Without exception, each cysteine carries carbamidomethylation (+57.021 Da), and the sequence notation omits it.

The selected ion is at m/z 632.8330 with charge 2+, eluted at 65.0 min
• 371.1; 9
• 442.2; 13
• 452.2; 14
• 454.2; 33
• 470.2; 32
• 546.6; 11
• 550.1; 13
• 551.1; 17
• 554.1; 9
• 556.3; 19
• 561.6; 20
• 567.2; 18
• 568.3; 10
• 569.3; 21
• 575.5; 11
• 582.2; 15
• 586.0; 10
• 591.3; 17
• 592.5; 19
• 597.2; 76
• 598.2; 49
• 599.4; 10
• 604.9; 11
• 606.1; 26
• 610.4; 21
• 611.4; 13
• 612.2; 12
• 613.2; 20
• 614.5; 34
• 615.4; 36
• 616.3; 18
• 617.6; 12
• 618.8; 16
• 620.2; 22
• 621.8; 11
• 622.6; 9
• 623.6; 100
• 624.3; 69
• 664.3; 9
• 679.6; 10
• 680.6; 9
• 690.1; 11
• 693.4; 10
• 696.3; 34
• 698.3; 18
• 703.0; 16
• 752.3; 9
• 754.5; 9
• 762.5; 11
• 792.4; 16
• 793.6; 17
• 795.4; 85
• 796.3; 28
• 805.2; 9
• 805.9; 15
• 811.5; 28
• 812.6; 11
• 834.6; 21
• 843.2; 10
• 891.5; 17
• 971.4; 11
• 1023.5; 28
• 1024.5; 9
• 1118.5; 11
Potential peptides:
  AAVDIVELCFK (confidence 99%)
Mods: only the fixed ones
Chemical formula: C57H93N13O17S
Theoretical neutral mass: 1263.6533 Da
Precursor error: -1.5 ppm
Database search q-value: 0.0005
Observed mass: 1263.651 Da
Stretches of unproven order: A2-V3, D4-I5
Ions assigned:
452.2: b5-H2O
454.2: y3
470.2: b5
567.2: y4
569.3: b6
597.2: y10²⁺
623.6: prec-H2O²⁺
696.3: y5
698.3: b7
795.4: y6
796.3: y6 M+1
811.5: b8
812.6: b8 M+1
971.4: b9
1023.5: y8
1024.5: y8 M+1
1118.5: b10

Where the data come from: The protease used was trypsin. Fragmented using CID. Low-resolution MS/MS; allow 0.5 m/z on fragment masses.